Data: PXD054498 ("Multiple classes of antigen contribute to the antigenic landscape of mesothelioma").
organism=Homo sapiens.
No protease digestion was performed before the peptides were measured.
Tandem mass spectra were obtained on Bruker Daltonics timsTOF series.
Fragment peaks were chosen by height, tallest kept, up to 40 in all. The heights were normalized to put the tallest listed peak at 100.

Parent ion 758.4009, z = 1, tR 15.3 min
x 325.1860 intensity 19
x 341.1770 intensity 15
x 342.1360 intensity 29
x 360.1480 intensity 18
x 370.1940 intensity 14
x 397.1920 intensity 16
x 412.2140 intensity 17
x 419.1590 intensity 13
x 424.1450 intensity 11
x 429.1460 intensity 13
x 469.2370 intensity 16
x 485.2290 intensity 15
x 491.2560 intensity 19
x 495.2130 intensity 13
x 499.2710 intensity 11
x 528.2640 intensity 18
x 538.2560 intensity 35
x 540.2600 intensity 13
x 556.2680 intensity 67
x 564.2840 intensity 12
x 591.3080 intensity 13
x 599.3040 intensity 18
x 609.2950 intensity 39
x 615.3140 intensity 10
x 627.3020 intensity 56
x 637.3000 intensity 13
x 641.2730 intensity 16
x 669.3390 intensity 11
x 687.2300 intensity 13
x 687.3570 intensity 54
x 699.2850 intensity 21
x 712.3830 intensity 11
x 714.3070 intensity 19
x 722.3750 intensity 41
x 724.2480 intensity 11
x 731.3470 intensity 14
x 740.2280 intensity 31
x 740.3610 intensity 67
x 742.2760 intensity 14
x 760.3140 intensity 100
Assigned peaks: 687.3570: y8; 325.1860: b4; 412.2140: b5; 469.2370: b6; 556.2680: b7; 627.3020: b8; 669.3390: y8-H2O; 538.2560: b7-H2O; 609.2950: b8-H2O; 599.3040: a8; 341.1770: int(PVGS); 485.2290: int(PVGSGS)
First choice: APVGSGSAL
Probability: 99%
Modifications: none
Formula: C32H55N9O12
Precursor error: -4.5 ppm
Matched intensity: 38%
Bonds covered: 6 of 8
Observed mass: 757.394 Da
Residues whose order the peaks leave open: P2-G4